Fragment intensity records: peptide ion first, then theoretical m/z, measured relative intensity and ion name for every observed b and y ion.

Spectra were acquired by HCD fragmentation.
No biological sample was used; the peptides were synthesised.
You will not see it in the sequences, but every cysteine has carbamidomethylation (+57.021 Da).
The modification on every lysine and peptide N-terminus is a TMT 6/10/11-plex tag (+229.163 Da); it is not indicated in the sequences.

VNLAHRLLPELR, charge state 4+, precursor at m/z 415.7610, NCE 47
175.119 500 y1
257.653 30 y4^2
288.203 529 y2
307.526 30 b6^3
329.239 629 b1
382.734 30 b5^2
417.246 120 y3
443.282 999 b2
448.787 20 y7^2
460.785 100 b6^2
514.298 240 y4
517.327 30 b7^2
552.835 10 y9^2
556.366 190 b3
609.378 20 y10^2
627.403 170 b4
740.466 60 y6
764.462 30 b5

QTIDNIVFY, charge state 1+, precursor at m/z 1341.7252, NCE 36
358.229 350 b1
459.276 380 b2
572.361 140 b3
687.387 799 b4
801.430 999 b5
914.514 260 b6
1013.583 80 b7
1160.651 10 b8

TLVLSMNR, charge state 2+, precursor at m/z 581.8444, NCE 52
175.119 729 y1
254.121 50 y4^2
289.162 70 y2
331.218 769 b1
420.202 70 y3
444.302 999 b2
507.234 80 y4
543.370 759 b3
620.318 60 y5
656.454 210 b4
719.387 40 y6
743.486 60 b5
832.471 30 y7

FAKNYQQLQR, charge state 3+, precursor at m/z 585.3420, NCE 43
175.119 989 y1
303.178 180 y2
377.239 490 b1
403.270 390 b3^2
416.262 150 y3
448.276 250 b2
460.292 999 b4^2
541.824 559 b5^2
544.320 170 y4
605.853 699 b6^2
653.875 90 y8^2
669.882 400 b7^2
672.379 130 y5
689.394 150 y9^2
726.424 50 b8^2
790.453 110 b9^2
835.442 140 y6
919.577 20 b4
949.485 170 y7

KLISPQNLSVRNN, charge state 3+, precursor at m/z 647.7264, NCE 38
133.061 40 y1
247.104 60 y2
294.218 460 b1^2
350.760 999 b2^2
403.205 60 y3
407.302 909 b3^2
450.818 779 b4^2
499.344 30 b5^2
502.273 60 y4
521.275 60 y9^2
563.373 330 b6^2
587.428 230 b1
589.305 200 y5
620.395 480 b7^2
676.937 170 b8^2
700.512 170 b2
702.389 190 y6
720.453 130 b9^2
769.987 40 b10^2
813.596 130 b3
816.432 200 y7
900.628 140 b4
944.491 70 y8
1041.544 250 y9
1128.576 210 y10
1241.660 50 y11
1354.744 40 y12

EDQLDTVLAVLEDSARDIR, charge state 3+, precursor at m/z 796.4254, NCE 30
175.119 60 y1
288.203 759 y2
359.204 110 y6^2
416.717 20 y7^2
474.240 70 b2
602.298 10 b3
715.382 20 b4
717.400 10 y6
779.433 40 y14^2
830.409 50 b5
931.457 30 b6
957.518 50 y17^2
1015.032 40 y18^2
1030.525 40 b7
1050.536 999 b17^2
1074.554 10 y9
1107.079 30 b18^2
1143.609 10 b8
1214.647 20 b9
1313.715 20 b10
1670.869 20 b13

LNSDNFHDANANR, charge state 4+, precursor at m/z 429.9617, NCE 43
175.119 539 y1
273.143 20 y5^2
289.162 180 y2
360.199 230 y3
399.186 180 y7^2
472.720 50 y8^2
474.242 210 y4
545.279 759 y5
660.306 999 y6
773.399 30 b5
797.365 160 y7
920.468 10 b6
944.433 10 y8

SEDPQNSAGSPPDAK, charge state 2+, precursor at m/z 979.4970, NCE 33
317.202 40 b1
376.276 90 y1
446.245 90 b2
447.313 549 y2
561.272 999 b3
659.393 50 y4
699.365 20 y12^2
756.445 480 y5
786.383 50 b5
843.477 50 y6
900.499 100 y7
987.458 50 b7
1115.517 40 b9
1172.611 30 y10
1202.549 130 b10
1397.722 160 y12
1511.681 50 b13

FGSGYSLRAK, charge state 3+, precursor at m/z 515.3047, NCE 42
302.211 50 y3^2
358.753 70 y4^2
376.276 599 y1
377.239 170 b1
402.269 40 y5^2
434.260 140 b2
447.313 999 y2
483.800 40 y6^2
512.311 50 y7^2
521.292 230 b3
549.301 180 b8^2
555.827 50 y8^2
578.314 829 b4
584.338 380 y9^2
741.377 370 b5
803.530 30 y5
828.409 340 b6
941.493 70 b7
1167.668 100 y9

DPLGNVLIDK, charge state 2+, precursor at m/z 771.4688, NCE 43
345.197 999 b1
376.276 609 y1
442.250 110 b2
491.303 200 y2
555.334 100 b3
604.387 160 y3
612.355 100 b4
717.471 170 y4
726.398 320 b5
816.539 50 y5
825.467 170 b6
930.582 30 y6
938.551 120 b7
987.604 80 y7
1051.635 30 b8
1100.688 20 y8
1166.662 50 b9
1197.740 90 y9

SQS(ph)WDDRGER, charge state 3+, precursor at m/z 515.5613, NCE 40
175.119 310 y1
259.146 350 y4^2
304.162 10 y2
316.659 999 y5^2
317.202 70 b1
361.183 140 y3
374.173 30 y6^2
445.261 70 b2
467.212 40 y7^2
517.284 20 y4
632.311 10 y5